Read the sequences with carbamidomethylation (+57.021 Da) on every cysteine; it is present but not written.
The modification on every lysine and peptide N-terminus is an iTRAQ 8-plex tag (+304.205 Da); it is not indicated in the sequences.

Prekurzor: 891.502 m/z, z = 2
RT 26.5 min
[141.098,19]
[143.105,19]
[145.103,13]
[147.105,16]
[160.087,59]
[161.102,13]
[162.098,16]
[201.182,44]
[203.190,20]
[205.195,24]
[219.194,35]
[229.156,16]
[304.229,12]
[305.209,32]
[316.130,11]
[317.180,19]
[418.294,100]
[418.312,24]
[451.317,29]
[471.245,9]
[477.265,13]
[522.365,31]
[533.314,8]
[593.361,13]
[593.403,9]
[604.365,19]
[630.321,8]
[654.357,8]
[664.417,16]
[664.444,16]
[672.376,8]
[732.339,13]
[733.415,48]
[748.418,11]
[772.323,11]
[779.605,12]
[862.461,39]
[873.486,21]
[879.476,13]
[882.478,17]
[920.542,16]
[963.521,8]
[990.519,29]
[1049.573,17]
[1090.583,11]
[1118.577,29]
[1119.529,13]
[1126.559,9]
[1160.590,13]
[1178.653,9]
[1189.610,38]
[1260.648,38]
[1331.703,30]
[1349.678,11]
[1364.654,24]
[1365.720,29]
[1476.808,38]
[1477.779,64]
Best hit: LWEEQQAAAK
Estimated confidence: very high
Modifications: only the fixed ones | Calculated mass: 1780.9933 Da | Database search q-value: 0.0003 | Source protein: Glucosidase 2 subunit beta (Prkcsh, O08795) | Residues: 197-206 | Organism: Mus musculus | Precursor neutral mass: 1780.989 Da | Residues the ladder does not order: none
Fragment annotation: 418.294 b1, 733.415 b3, 862.461 b4, 1189.610 b7, 1260.648 b8, 305.209 intact tag, 522.365 y2, 1331.703 b9, 451.317 y1, 990.519 b5, 1118.577 b6, 604.365 b2, 1049.573 y7, 664.417 y4, 920.542 y6, 1090.583 a6, 593.403 y3

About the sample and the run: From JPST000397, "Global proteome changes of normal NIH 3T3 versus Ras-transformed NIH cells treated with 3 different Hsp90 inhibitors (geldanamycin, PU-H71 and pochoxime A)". Sample origin: Mus musculus. Sample details: material: cultured fibroblast cells; time: 24 h treatment; medium: DMEM with 10% fetal bovine serum; mixed in run: normal NIH-3T3 and Ras-transformed NIH-3T3 cells treated with vehicle (DMSO), geldanamycin, PU-H71 or pochoxime A. Digestion of the proteins employed trypsin. MS instrument: TripleTOF 5600.